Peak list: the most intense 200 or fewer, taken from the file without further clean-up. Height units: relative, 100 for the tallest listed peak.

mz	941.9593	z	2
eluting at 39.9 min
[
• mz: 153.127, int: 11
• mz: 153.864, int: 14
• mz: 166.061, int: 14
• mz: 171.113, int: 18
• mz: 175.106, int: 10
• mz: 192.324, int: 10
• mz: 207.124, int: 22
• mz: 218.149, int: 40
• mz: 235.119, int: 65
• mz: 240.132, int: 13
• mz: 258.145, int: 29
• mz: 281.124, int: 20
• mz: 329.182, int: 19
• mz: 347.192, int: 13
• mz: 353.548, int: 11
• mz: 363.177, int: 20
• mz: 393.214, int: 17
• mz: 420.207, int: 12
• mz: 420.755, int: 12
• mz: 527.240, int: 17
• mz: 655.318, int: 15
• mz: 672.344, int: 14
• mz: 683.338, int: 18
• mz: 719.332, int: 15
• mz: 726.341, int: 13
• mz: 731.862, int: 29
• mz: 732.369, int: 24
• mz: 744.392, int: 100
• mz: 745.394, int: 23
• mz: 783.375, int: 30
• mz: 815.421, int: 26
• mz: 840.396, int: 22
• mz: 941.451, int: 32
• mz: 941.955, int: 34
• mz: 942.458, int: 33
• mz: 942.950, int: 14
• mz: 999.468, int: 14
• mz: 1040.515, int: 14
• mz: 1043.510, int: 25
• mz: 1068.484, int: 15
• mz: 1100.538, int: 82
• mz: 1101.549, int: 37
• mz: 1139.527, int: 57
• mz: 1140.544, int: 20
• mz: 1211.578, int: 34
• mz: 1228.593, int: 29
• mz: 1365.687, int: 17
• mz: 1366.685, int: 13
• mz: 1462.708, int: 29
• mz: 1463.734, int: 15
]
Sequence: VASYPHQGPMAPGGSVEAK
Certainty: 0.99
Modifications: none; Formula: C82H127N23O26S; Theoretical neutral mass: 1881.9043 Da; Precursor error: -0.2 ppm; Intensity explained: 75%; Bond coverage: 12 of 18; Protein match: Multi-ubiquitin domain-containing protein (Rmet_3358, Q1LHZ6); Protein's organism: Cupriavidus metallidurans; Order not shown by the fragments: V1-A2, P9-M10, P12-S15, A18-K19
Marked peaks:
- 218.15: y2
- 347.19: y3
- 744.39: y8
- 815.42: y9
- 1043.51: y11
- 1100.54: y12
- 1228.59: y13
- 683.34: y14(2+)
- 1462.71: y15
- 731.86: y15(2+)
- 171.11: b2
- 258.15: b3
- 655.32: b6
- 783.38: b7
- 840.40: b8
- 1068.48: b10
- 1139.53: b11
- 719.33: b15(2+)
- 329.18: y3-H2O
- 1211.58: y13-NH3
- 240.13: b3-H2O
- 941.96: parent(2+)
- 207.12: int. PH-CO
- 235.12: int. PH
- 363.18: int. PHQ
- 732.37: y15(2+) M+1
- 745.39: y8 M+1
- 942.46: parent(2+) M+1
- 1101.55: y12 M+1

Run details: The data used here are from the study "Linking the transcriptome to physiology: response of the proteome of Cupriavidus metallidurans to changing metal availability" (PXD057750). The sample was sourced from Cupriavidus metallidurans CH34. Cupriavidus metallidurans CH34 and its plasmid-free derivative AE104 were challenged with a toxic metal mix or starved of metals with EDTA and compared with untreated controls. Label-free bottom-up proteomics measured the proteome changes after 3 hours (1.5 cell duplications), in soluble and membrane fractions. Sample details: medium: Tris-buffered mineral salt medium with sodium gluconate. Proteins were digested with trypsin. The peptide ions were fragmented by HCD; the mass spectrometer was Orbitrap Exploris 480.